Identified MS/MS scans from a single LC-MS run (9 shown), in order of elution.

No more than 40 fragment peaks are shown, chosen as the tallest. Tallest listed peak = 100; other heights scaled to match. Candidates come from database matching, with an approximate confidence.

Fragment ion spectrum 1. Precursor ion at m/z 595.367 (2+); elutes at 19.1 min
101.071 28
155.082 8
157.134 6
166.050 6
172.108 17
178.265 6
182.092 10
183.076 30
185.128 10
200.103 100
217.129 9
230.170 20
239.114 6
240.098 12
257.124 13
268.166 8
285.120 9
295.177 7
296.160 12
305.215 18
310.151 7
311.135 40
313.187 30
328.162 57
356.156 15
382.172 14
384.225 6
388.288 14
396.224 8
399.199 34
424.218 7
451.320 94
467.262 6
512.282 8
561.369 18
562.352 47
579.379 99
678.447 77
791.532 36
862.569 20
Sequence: AQQALVQK(+304.21)
Est. probability: 0.99
Modifications: a TMTpro tag on K8; Calculated monoisotopic mass: 1188.7151 Da; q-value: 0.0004
Peak assignments: 200.103 b(2), 579.379 y(2), 451.320 y(1), 678.447 y(3), 328.162 b(3), 562.352 y(2)-NH3, 311.135 b(3)-NH3, 791.532 y(4), 399.199 b(4), 313.187 int. QAL, 183.076 b(2)-NH3, 101.071 imm. Q, 862.569 y(5), 305.215 cleaved tag, 561.369 y(2)-H2O, 172.108 a(2), 382.172 b(4)-NH3, 257.124 int. QQ, 182.092 b(2)-H2O, 185.128 int. AL, 512.282 b(5), 310.151 b(3)-H2O, 157.134 int. AL-CO

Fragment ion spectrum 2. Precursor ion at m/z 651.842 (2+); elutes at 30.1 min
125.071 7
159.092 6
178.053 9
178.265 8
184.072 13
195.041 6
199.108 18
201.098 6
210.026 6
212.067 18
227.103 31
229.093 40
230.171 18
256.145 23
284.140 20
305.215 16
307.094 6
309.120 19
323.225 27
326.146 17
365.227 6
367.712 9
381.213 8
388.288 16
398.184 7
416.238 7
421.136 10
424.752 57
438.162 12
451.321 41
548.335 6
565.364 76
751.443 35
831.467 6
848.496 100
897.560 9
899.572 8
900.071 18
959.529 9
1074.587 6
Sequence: NNPEPWNK(+304.21)
Est. probability: 0.99
Modifications: a TMTpro tag on K8; Calculated monoisotopic mass: 1301.6689 Da; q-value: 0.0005
Peak assignments: 848.496 y(4), 565.364 y(2), 424.752 y(4)++, 451.321 y(1), 229.093 b(2), 751.443 y(3), 227.103 int. PE, 256.145 int. PW-CO, 284.140 int. PW, 309.120 b(3)-NH3, 199.108 int. PE-CO, 212.067 b(2)-NH3, 326.146 b(3), 305.215 cleaved tag, 438.162 b(4)-NH3, 959.529 y(5)-H2O, 416.238 y(4)-NH3++, 398.184 int. PWN, 548.335 y(2)-NH3, 201.098 a(2), 159.092 imm. W, 831.467 y(4)-NH3, 1074.587 y(6)

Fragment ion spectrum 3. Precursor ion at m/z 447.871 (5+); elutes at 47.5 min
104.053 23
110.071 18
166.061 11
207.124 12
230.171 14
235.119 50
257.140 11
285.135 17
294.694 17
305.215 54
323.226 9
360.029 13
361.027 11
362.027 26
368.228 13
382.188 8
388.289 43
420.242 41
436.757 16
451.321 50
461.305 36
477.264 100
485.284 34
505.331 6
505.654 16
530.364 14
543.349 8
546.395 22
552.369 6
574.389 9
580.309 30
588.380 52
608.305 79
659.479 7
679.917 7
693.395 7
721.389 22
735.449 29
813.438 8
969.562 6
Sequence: (+304.21)-N(+0.98)GMILK(+304.21)PHFHK(+304.21)
Est. probability: 0.99
Modifications: a TMTpro tag on the N-terminus, deamidation on N1, a TMTpro tag on K6 and a TMTpro tag on K11; Calculated monoisotopic mass: 2234.3180 Da; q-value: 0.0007
Peak assignments: 477.264 b(2), 608.305 b(3), 305.215 cleaved tag, 588.380 y(2), 235.119 int. PH, 451.321 y(1), 420.242 b(1), 485.284 y(5)++, 580.309 a(3), 735.449 y(3), 104.053 imm. M, 546.395 int. LK(+304.21), 721.389 b(4), 110.071 imm. H, 285.135 int. HF, 294.694 y(2)++, 436.757 y(4)++, 505.654 y(7)+++, 530.364 int. K(+304.21)P, 368.228 y(3)++, 207.124 int. PH-CO, 257.140 int. HF-CO, 543.349 y(8)+++, 382.188 int. PHF, 693.395 a(4), 659.479 int. ILK(+304.21), 969.562 y(5)

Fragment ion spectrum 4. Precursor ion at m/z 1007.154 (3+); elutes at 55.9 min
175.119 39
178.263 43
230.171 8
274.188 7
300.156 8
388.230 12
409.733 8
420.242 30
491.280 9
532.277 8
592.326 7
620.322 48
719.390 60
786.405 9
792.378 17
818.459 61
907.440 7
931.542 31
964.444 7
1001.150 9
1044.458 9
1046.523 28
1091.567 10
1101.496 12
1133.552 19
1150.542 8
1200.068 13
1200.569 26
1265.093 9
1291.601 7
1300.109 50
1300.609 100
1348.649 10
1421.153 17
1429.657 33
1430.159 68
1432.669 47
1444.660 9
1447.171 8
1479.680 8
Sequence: (+304.21)-DAEVVLC(+57.02)GGTESMSQSPYC(+57.02)VRNVR via the M+1 peak
Est. probability: 0.99
Modifications: a TMTpro tag on the N-terminus, carbamidomethylation on C7 and carbamidomethylation on C19; Calculated monoisotopic mass: 3017.4330 Da; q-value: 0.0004
Peak assignments: 1300.609 y(23)++ iso1, 818.459 b(5), 719.390 b(4), 1300.109 y(23)++, 620.322 b(3), 175.119 y(1), 931.542 b(6), 420.242 b(1), 1046.523 y(8)-NH3, 1200.569 y(21)++ iso1, 1133.552 y(9)-NH3, 792.378 y(13)++, 1200.068 y(21)++, 388.230 y(3), 1091.567 b(7), 1348.649 y(11)-NH3, 1044.458 y(18)++, 786.405 y(6)-NH3, 491.280 b(2), 1001.150 p-NH3+++, 532.277 y(8)++, 1150.542 y(20)++, 300.156 int. AEV, 1479.680 y(12)-NH3, 1291.601 y(23)-NH3++, 592.326 a(3), 274.188 y(2), 964.444 y(17)++

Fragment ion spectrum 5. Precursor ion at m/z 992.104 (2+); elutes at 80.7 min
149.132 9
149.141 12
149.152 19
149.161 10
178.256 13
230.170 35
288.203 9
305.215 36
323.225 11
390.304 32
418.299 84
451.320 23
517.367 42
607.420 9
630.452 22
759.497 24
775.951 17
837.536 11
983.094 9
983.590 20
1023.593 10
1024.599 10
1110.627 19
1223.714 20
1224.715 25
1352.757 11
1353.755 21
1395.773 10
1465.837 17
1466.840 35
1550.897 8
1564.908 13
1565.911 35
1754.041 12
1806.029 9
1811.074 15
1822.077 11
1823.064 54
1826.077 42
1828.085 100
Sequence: (+304.21)-LVLELSGEMVRK(+304.21) via the M+1 peak
Est. probability: 0.99
Modifications: a TMTpro tag on the N-terminus and a TMTpro tag on K12; Calculated monoisotopic mass: 1981.1891 Da; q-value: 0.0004
Peak assignments: 418.299 b(1), 517.367 b(2), 305.215 cleaved tag, 1565.911 y(11) iso1, 1466.840 y(10) iso1, 390.304 a(1), 1224.715 y(8) iso1, 759.497 b(4), 451.320 y(1), 630.452 b(3), 1353.755 y(9) iso1, 1223.714 y(8), 983.590 p-NH3++ iso1, 1110.627 y(7), 1465.837 y(10), 1564.908 y(11), 837.536 y(4), 1352.757 y(9), 1024.599 y(6) iso1, 1023.593 y(6), 983.094 p-NH3++, 607.420 y(2)

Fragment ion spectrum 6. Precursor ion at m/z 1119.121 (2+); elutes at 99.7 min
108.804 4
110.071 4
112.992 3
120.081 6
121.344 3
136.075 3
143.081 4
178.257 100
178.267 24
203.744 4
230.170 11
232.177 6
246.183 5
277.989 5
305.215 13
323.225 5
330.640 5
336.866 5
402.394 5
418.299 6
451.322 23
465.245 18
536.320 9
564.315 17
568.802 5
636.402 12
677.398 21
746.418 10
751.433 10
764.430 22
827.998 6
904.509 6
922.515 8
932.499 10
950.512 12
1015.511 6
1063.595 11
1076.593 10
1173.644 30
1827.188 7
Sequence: (+304.21)-C(+57.02)VLSWLPPLDDGGAK(+304.21) via the M+1 peak
Est. probability: 0.99
Modifications: a TMTpro tag on the N-terminus, carbamidomethylation on C1 and a TMTpro tag on K15; Calculated monoisotopic mass: 2235.2219 Da; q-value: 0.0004
Peak assignments: 1173.644 y(9), 451.322 y(1), 764.430 b(4), 677.398 b(3), 465.245 b(1), 564.315 b(2), 305.215 cleaved tag, 636.402 y(4), 950.512 b(5), 1063.595 b(6), 751.433 y(5), 746.418 b(4)-H2O, 1076.593 y(8), 932.499 b(5)-H2O, 536.320 a(2), 922.515 a(5)

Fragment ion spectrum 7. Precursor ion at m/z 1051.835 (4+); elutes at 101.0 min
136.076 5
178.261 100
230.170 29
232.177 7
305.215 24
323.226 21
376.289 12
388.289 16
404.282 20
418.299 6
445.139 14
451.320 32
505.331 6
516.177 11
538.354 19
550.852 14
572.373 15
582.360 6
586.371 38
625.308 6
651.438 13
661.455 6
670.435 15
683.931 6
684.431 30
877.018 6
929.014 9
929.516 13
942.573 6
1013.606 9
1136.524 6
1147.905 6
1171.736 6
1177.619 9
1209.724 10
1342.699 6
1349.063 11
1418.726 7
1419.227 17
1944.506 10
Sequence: (+304.21)-VTYK(+304.21)APVPTGEVYFADSFDRGSLSGWILSK(+304.21) via the M+1 peak
Est. probability: 0.90
Modifications: a TMTpro tag on the N-terminus, a TMTpro tag on K4 and a TMTpro tag on K30; Calculated monoisotopic mass: 4202.2874 Da; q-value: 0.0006
Peak assignments: 586.371 b(5)++, 451.320 y(1), 684.431 b(7)++, 305.215 cleaved tag, 404.282 b(1), 538.354 y(2), 1419.227 y(23)++ iso1, 550.852 b(4)++, 651.438 y(3), 929.516 y(14)++ iso1, 376.289 a(1), 929.014 y(14)++, 1418.726 y(23)++, 505.331 b(2), 1171.736 b(5), 136.076 imm. Y

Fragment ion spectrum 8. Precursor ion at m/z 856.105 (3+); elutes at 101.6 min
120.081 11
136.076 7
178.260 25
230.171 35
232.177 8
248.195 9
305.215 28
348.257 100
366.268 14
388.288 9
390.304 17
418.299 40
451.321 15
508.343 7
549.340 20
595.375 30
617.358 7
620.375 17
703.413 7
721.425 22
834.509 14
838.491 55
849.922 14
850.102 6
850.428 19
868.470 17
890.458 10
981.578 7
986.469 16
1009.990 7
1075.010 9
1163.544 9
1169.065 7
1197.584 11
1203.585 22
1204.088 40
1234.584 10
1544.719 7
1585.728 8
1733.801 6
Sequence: (+304.21)-LMATLFSTYASADTGDSGK(+304.21) and a sodium ion in place of a proton (+21.982 Da), position not fixed by the fragments
Est. probability: 0.90
Peak assignments: 418.299 b(1), 595.375 y(3), 305.215 cleaved tag, 721.425 b(4), 549.340 b(2), 850.428 p-NH3+++, 390.304 a(1), 620.375 b(3), 868.470 y(6), 451.321 y(1), 834.509 b(5), 120.081 imm. F, 1234.584 y(10), 1075.010 y(18)++, 1163.544 y(9), 1585.728 y(13), 508.343 y(2), 136.076 imm. Y, 703.413 b(4)-H2O, 981.578 b(6), 850.102 p-H2O+++

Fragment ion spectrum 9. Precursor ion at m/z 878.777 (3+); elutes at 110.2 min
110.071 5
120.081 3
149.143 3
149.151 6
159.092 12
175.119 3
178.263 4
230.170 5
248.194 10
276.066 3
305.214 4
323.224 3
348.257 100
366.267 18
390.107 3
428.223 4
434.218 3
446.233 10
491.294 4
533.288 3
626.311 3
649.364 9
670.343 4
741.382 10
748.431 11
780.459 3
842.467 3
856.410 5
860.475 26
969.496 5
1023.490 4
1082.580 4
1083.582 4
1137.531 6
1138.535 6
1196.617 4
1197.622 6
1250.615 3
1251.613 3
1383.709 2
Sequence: (+304.21)-WGTVC(+57.02)DNLWNLLDAHVVC(+57.02)R via the M+2 peak
Est. probability: 0.98
Modifications: a TMTpro tag on the N-terminus, carbamidomethylation on C5 and carbamidomethylation on C18; Calculated monoisotopic mass: 2631.3011 Da; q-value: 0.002
Peak assignments: 159.092 imm. W, 748.431 b(4), 741.382 y(6), 649.364 b(3), 1197.622 y(10) iso1, 1138.535 b(7) iso1, 1137.531 b(7), 856.410 y(7), 969.496 y(8), 110.071 imm. H, 1196.617 y(10), 305.214 cleaved tag, 491.294 b(1), 670.343 y(5), 1083.582 y(9) iso1, 1023.490 b(6), 1082.580 y(9), 1251.613 b(8) iso1, 434.218 y(3), 175.119 y(1), 390.107 int. C(+57.02)DN, 533.288 y(4), 1250.615 b(8)

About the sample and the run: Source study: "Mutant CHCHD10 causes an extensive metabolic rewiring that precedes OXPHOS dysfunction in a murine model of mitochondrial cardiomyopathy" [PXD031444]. The sample material stems from Mus musculus. Conditions of this sample: material: heart. Protease: trypsin. Spectra were recorded on Orbitrap Fusion Lumos using HCD fragmentation.